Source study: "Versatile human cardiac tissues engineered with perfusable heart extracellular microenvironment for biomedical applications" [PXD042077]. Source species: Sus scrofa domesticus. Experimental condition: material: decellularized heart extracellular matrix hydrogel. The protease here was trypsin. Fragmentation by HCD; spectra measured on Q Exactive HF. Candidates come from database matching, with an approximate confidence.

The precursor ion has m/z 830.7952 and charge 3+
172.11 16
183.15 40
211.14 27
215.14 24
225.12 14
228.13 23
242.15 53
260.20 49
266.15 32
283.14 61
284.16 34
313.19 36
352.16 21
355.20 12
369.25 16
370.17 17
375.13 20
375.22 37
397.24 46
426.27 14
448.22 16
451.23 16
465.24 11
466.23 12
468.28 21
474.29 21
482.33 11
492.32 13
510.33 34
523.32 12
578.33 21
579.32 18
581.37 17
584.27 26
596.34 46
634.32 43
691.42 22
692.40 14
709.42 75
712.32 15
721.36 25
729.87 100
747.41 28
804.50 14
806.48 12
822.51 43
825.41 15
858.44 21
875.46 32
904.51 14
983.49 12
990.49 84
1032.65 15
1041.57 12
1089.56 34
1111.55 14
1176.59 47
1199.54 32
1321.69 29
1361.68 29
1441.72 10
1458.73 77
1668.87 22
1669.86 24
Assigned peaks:
y2: 260.20
y3: 375.22
y4: 474.29
y5: 634.32
y6: 747.41
y7: 875.46
y8: 990.49
y9: 1089.56
y10: 1176.59
y12: 1361.68
y13: 1458.73
y13 2+: 729.87
y15: 1668.87
b2: 242.15
b3: 313.19
b6: 596.34
b7: 709.42
b8: 822.51
b10: 1032.65
y7-NH3: 858.44
y13-NH3 2+: 721.36
b2-NH3: 225.12
b6-H2O: 578.33
b6-NH3: 579.32
b7-H2O: 691.42
b7-NH3: 692.40
b8-H2O: 804.50
internal LP-CO: 183.15
internal LP: 211.14
internal PSV-H2O: 266.15
internal PGQ: 283.14
internal PSV: 284.16
internal APSV: 355.20
internal PGQS: 370.17
internal C[+57.0215]VD: 375.13
internal PSVI: 397.24
internal PSVIL: 510.33
internal PGQSVD: 584.27
y15 isotope: 1669.86
Best hit: IQAPSVILPLPGQSVDQLC[+57.0215]VDLK
Confidence in the match: 0.99
Other possibilities: none
PTMs: carbamidomethylation on C19; Monoisotopic mass: 2489.3563 Da; Cleavages seen: 16 of 22; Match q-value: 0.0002; Order taken from the database: I1-Q2, P4-V6, P9-L10, G12-Q13, L22-K23